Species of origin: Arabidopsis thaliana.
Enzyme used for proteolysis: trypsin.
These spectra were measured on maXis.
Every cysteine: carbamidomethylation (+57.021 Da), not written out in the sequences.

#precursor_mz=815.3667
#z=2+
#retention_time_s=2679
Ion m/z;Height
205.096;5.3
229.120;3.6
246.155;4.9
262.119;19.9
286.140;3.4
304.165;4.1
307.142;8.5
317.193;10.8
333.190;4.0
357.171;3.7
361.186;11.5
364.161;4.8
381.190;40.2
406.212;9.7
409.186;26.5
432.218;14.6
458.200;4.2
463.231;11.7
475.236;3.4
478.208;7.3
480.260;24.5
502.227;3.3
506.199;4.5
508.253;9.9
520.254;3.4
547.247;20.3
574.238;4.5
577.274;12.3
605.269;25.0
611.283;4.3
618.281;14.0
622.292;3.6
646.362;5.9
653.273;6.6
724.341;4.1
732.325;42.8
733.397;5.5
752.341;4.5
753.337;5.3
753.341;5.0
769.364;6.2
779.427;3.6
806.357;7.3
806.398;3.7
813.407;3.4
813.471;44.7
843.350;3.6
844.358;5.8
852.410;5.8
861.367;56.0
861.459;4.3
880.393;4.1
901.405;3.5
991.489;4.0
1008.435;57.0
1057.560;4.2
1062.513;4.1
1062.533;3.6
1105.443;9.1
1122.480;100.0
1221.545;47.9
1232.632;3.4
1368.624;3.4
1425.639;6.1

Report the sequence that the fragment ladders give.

For the precursor at m/z 815.3667 in charge state 2+, the neutral mass is 1628.719 Da.

Beginning at water plus a proton (19.018), read the y ions from the C-terminus:
y2 246.155: +227.137 = a mass that would fit A + R, or L/I + N, or Q + V
y3 317.193: +71.038 = A
y4 432.218: +115.025 = D
y5 547.247: +115.029 = D
y6 618.281: +71.034 = A
y7 732.325: +114.044 = N
y8 861.367: +129.042 = E
y9 1008.435: +147.068 = F
y10 1122.480: +114.045 = N
y11 1221.545: +99.065 = V
y12 1368.624: +147.079 = F
y13 1425.639: +57.015 = G
From the final y ion to the whole peptide (MH+): 204.09 = a mass that would fit F + G

b ladder (N-terminus first), start = proton (1.007):
b2 205.096: +204.089 = a mass that would fit F + G
b3 262.119: +57.023 = G
b4 409.186: +147.067 = F
b5 508.253: +99.067 = V
b6 622.292: +114.039 = N
b7 769.364: +147.072 = F

That gives <gap 204.089>GFVNFENADDA<gap 227.137>; these steps do not settle the rest.

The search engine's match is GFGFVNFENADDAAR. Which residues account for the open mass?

204.089: GF, 204.090 by calculation
227.137: AR, 227.138 by calculation
Peptide mass: 1628.722 Da (calculated).

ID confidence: firm
Interpreted peaks: b2 205.096; y2 246.155; b3 262.119; internal GFV 304.165; y3 317.193; internal FVN 361.186; a4 381.190; b4 409.186; y4 432.218; a5 480.260; b5 508.253; y5 547.247; b6-NH3 605.269; y11²⁺ 611.283; y6 618.281; b6 622.292; y7 732.325; b7-NH3 752.341; b7 769.364; p-H2O²⁺ 806.357; y8-H2O 843.350; y8 861.367; b8-H2O 880.393; y9 1008.435; y10-NH3 1105.443; y10 1122.480; y11 1221.545; y12 1368.624; y13 1425.639